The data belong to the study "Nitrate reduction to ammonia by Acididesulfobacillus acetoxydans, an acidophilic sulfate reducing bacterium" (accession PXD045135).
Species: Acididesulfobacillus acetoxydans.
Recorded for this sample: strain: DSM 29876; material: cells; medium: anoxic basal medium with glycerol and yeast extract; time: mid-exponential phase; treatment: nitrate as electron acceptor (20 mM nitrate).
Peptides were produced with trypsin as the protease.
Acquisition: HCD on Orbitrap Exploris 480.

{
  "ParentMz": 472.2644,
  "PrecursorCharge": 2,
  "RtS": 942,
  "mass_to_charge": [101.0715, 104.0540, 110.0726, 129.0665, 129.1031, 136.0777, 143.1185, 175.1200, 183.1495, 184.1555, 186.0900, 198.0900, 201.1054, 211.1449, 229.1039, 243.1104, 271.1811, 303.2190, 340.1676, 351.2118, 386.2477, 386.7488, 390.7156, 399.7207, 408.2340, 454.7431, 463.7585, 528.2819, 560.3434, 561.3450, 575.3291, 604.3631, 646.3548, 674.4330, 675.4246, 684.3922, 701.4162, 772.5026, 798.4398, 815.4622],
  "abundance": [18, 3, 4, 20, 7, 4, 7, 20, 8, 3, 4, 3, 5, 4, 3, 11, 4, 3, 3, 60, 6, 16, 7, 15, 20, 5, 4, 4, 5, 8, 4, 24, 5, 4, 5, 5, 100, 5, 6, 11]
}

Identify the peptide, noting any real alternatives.
GANPMGIKR (99%)

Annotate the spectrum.
m/z 101.0715: a(2)
m/z 104.0540: imm(M)
m/z 129.0665: b(2)
m/z 175.1200: y(1)
m/z 186.0900: internal AN
m/z 201.1054: internal PM-CO
m/z 229.1039: internal PM
m/z 243.1104: b(3)
m/z 303.2190: y(2)
m/z 340.1676: b(4)
m/z 351.2118: y(6) 2+
m/z 399.7207: y(7)-NH3 2+
m/z 408.2340: y(7) 2+
m/z 604.3631: y(5)
m/z 684.3922: y(6)-NH3
m/z 701.4162: y(6)
m/z 798.4398: y(7)-NH3
m/z 815.4622: y(7)